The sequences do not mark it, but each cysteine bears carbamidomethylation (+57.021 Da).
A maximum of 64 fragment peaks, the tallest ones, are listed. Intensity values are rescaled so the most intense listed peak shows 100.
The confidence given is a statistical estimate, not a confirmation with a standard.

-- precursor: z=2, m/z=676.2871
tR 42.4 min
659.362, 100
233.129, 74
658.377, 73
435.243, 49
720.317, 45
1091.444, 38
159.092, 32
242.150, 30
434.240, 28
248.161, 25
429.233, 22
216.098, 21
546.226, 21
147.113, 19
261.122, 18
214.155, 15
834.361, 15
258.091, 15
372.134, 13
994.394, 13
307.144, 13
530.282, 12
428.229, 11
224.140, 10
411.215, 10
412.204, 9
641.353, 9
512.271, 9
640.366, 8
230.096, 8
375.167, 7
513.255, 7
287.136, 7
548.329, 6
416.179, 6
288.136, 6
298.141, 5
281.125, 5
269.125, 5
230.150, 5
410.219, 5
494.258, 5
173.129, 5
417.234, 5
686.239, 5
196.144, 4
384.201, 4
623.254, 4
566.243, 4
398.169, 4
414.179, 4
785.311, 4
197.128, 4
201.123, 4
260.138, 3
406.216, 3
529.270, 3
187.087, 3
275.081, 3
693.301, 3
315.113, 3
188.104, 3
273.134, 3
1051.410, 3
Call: PYPCNPGCVCK
Confidence: high
PTMs: only the fixed ones | Formula: C56H86N16O17S3 | Cleavages seen: 8 of 10 | Precursor neutral mass: 1350.560 Da | Residues the ladder does not order: P1-Y2, P6-G7
Assignments:
- 147.11: y1
- 307.14: y2
- 406.22: y3
- 566.24: y4
- 720.32: y6
- 834.36: y7
- 994.39: y8
- 1091.44: y9
- 546.23: y9++
- 261.12: b2
- 233.13: a2
- 269.13: int(NPG)
- 315.11: int(PGC)
- 372.13: int(PCN)
- 414.18: int(PGCV)
- 686.24: int(PCNPGC)

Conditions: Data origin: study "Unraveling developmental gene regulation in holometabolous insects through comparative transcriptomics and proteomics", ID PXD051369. Sample organism: Bombyx mori. Sample conditions: material: whole animal; time: egg, freshly laid (white); stage: egg. The sample was digested using trypsin. Spectra were acquired by HCD fragmentation; the instrument was Orbitrap Exploris 480.